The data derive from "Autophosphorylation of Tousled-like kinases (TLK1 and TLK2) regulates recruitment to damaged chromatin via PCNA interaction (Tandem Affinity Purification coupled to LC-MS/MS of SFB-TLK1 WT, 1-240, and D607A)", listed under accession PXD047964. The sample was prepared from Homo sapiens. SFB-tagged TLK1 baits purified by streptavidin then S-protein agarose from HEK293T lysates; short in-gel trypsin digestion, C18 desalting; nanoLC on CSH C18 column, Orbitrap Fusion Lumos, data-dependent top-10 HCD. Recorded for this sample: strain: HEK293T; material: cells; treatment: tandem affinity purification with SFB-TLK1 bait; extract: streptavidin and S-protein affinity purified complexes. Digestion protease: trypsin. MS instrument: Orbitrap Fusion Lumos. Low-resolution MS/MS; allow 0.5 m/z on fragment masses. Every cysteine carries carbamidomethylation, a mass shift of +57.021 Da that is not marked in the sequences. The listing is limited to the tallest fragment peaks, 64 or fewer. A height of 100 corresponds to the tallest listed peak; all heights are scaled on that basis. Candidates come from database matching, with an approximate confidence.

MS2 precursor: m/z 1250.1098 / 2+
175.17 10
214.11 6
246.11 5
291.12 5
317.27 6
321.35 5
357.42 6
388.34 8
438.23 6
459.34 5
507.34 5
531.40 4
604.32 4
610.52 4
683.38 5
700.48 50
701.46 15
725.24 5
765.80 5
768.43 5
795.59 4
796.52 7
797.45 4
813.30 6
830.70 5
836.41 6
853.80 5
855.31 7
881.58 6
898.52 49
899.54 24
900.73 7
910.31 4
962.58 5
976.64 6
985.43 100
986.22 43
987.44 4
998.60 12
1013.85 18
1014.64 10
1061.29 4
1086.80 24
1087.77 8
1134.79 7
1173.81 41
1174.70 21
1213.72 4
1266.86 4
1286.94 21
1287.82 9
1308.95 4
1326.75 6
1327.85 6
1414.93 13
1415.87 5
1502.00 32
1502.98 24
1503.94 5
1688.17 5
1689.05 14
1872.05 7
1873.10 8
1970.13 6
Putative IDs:
#1 SGSLEGPPSWSQLSTSPTPGSAAAAR (very high, 99%)
PTMs: none
Explained intensity: 72%
Bonds covered: 15 of 25
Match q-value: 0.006
From protein: Serine/threonine-protein kinase tousled-like 1 (TLK1, Q9UKI8)
Residues: 7-32
Peptide ends: one end was not made by the enzyme
Order not fixed by the main ion series: S1-S3, L4-E5, P8-W10, T15-S16, P17-T18, P19-S21
Peaks accounted for: 175.17 [y1] | 214.11 [b3-H2O] | 246.11 [y2] | 388.34 [y4] | 459.34 [y5] | 531.40 [b6] | 610.52 [b7-H2O] | 683.38 [y8-NH3] | 700.48 [y8] | 701.46 [y8 13C] | 881.58 [y10-NH3] | 898.52 [y10] | 899.54 [y10 13C] | 985.43 [y11 or y20²⁺] | 998.60 [b10] | 1013.85 [y21²⁺] | 1086.80 [y12] | 1087.77 [y12 13C] | 1134.79 [y23²⁺] | 1173.81 [y13] | 1174.70 [y13 13C] | 1213.72 [b12] | 1286.94 [y14] | 1287.82 [y14 13C] | 1326.75 [b13] | 1327.85 [b13 13C] | 1414.93 [y15] | 1415.87 [y15 13C] | 1502.00 [y16] | 1502.98 [y16 13C] | 1872.05 [y19] | 1873.10 [y19 13C]